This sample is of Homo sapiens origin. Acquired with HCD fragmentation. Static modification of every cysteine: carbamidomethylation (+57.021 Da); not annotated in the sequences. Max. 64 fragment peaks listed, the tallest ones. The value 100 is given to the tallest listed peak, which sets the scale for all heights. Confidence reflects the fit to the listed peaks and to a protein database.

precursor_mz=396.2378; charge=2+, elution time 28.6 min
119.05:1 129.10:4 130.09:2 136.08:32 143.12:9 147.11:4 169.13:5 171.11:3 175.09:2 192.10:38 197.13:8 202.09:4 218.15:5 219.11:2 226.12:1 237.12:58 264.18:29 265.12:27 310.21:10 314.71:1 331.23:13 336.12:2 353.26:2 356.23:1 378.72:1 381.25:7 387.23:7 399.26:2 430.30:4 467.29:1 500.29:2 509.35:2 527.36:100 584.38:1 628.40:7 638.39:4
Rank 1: YTPVLAK [high]
Modified residues: none
Theoretical neutral mass: 790.4589 Da
Precursor error: +2.7 ppm
Backbone bonds with an ion: 6 of 6
Protein match: Signal transducer and activator of transcription 5A (STAT5A, P42229)
Organism: Homo sapiens
Observed mass: 790.461 Da
Marked peaks: 527.36 = y5 | 237.12 = a2 | 136.08 = imm. Y | 264.18 = y5(2+) | 265.12 = b2 | 331.23 = y3 | 310.21 = int PVL | 197.13 = int PV | 381.25 = int PVLA | 628.40 = y6 | 387.23 = parent-H2O(2+) | 218.15 = y2 | 169.13 = int PV-CO | 430.30 = y4 | 129.10 = y1-H2O | 147.11 = y1 | 130.09 = y1-NH3 | 314.71 = y6(2+)